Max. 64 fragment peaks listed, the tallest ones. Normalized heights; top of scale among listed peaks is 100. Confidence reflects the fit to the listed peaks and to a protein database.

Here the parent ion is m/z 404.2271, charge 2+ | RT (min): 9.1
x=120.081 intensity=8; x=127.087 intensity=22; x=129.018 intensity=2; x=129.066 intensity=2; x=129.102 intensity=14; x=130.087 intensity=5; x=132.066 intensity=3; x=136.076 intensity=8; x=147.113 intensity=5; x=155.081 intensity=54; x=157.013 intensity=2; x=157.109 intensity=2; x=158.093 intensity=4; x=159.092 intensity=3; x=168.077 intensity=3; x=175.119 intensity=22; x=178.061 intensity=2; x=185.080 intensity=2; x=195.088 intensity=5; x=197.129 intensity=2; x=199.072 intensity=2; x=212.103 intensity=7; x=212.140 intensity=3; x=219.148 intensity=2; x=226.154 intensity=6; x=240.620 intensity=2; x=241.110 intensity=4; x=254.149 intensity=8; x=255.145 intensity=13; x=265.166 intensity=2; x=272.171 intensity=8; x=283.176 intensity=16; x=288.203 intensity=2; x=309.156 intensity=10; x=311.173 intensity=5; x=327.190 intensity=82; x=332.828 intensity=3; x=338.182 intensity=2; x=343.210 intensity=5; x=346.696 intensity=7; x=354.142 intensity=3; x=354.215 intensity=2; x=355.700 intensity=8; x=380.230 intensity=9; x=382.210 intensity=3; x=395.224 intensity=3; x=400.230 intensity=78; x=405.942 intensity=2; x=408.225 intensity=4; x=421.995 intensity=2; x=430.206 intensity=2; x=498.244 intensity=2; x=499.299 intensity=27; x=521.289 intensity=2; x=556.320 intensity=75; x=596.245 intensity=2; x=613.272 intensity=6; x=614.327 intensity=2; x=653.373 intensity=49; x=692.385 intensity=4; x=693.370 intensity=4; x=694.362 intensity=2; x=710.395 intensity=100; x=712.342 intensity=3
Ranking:
1. PGPGVGAPR: very strong
Precursor error: -0.3 ppm
Backbone bonds with an ion: 8 of 8
Species: Mus musculus
Observed mass: 806.440 Da
Residues the ladder does not order: none
Fragment assignments:
127.087 a2+
129.066 internal GA
155.081 b2+
157.109 y1-H2O+
158.093 y1-NH3+
175.119 y1+
212.103 internal GPG
254.149 internal PGV
255.145 y2-NH3+
272.171 y2+
309.156 b4+
311.173 internal GPGV
327.190 y7++
343.210 y3+
355.700 y8++
380.230 a5+
382.210 internal PGVGA
395.224 prec-H2O++
400.230 y4+
408.225 b5+
499.299 y5+
556.320 y6+
653.373 y7+
693.370 y8-NH3+
710.395 y8+

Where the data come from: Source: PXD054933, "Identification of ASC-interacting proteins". In terms of species, the sample is from Mus musculus. For digestion, trypsin was used. Run on Q Exactive HF, fragmented with HCD.